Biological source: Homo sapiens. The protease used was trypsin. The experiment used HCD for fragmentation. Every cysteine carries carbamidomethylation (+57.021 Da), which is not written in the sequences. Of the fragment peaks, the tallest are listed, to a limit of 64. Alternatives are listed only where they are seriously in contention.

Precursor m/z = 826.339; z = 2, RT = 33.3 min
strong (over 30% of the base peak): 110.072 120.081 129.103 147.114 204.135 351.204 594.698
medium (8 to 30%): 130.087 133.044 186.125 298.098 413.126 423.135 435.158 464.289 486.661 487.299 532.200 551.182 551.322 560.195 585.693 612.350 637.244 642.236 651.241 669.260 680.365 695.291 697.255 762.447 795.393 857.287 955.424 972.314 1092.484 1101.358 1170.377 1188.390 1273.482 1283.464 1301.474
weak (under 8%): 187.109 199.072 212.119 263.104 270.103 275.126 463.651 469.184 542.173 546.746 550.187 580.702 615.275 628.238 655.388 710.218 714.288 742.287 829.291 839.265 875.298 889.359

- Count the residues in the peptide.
  Its length is 13 residues.

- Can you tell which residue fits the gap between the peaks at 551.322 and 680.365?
  Here the gap is 129.043, a match for glutamate (E) with its residue mass of 129.043.

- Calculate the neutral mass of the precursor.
  Mass (neutral) 1650.663 Da, computed as (m/z − 1.00728) × 2.

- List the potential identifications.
  FDCHHCN(+0.98)ESLFGK (confidence 0.99)

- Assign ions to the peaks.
  110.072	immonium H
120.081	immonium F
129.103	y1-H2O
130.087	y1-NH3
133.044	immonium C(cam)
147.114	y1
186.125	y2-H2O
187.109	y2-NH3
204.135	y2
263.104	b2
270.103	CH-CO internal
275.126	HH internal
298.098	CH internal
351.204	y3
413.126	DCH internal
423.135	b3
435.158	CHH internal
464.289	y4
486.661	b7++
532.200	a4
542.173	b8-H2O++
546.746	y9++
550.187	DCHH internal
551.182	b8++
551.322	y5
560.195	b4
585.693	b9-H2O++
594.698	b9++
615.275	y10++
642.236	b10-H2O++
651.241	b10++
669.260	a5
680.365	y6
695.291	y11++
697.255	b5
795.393	y7
829.291	a6
857.287	b6
955.424	y8
972.314	b7
1092.484	y9
1101.358	b8
1170.377	b9-H2O
1188.390	b9
1273.482	a10
1283.464	b10-H2O
1301.474	b10

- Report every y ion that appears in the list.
  y1, y2, y3, y4, y5, y6, y7, y8, y9, y10 and y11.